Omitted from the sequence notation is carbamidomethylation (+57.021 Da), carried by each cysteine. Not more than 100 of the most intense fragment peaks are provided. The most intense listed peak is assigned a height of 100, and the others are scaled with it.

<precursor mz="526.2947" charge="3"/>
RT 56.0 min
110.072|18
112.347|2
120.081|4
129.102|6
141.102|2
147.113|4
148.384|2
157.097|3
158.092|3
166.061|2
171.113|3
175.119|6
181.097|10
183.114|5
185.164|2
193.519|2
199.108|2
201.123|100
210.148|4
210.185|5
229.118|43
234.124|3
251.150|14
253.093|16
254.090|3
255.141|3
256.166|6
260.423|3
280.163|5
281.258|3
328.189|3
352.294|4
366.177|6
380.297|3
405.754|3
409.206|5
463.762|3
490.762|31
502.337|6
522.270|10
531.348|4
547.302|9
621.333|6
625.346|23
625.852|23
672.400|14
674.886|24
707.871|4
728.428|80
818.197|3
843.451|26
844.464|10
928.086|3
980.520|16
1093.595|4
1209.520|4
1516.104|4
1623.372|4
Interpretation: DLVGVLHDPETLLR (high, 99%)
Modifications: none; Formula: C70H117N19O22; Error: +0.1 ppm; Explained intensity: 76%; Organism: Homo sapiens; Residues whose order the peaks leave open: D1-L2, G4-V5, P9-E10, T11-L13
Peak assignments:
imm. H: 110.072
int VG-CO: 129.102
int VG: 157.097
y1-NH3: 158.092
y1: 175.119
a2: 201.123
b2: 229.118
int LH: 251.150
int HD: 253.093
int VGV: 256.166
b3: 328.189
int LHD: 366.177
y8^2: 490.762
y4: 502.337
y9^2: 547.302
y11^2: 625.346
y11^2 M+1: 625.852
y12^2: 674.886
y6: 728.428
y7: 843.451
y8: 980.520
y9: 1093.595

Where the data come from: The sample is from Homo sapiens. Frag. method: HCD.